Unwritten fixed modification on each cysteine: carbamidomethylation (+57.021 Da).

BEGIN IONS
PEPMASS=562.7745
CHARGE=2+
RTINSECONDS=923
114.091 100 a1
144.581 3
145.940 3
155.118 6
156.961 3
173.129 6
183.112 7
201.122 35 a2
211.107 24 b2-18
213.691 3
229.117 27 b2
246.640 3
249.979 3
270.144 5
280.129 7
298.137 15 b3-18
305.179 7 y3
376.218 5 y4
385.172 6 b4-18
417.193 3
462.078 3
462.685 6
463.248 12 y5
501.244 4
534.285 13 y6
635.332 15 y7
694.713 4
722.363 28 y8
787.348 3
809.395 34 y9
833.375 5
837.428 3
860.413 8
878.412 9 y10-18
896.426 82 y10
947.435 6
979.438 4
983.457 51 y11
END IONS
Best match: [Acetyl]-VSSSSTASASAK, 99%
Modified residues: acetylation on the N-terminus
Elemental formula: C44H77N13O21
Calculated monoisotopic mass: 1123.5357 Da
Precursor error: -1.1 ppm
Share of listed intensity explained: 83%
Cleavages seen: 9 of 11
Species: Homo sapiens
Measured neutral mass: 1123.534 Da

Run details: Source organism: Homo sapiens. The fragments were produced by HCD.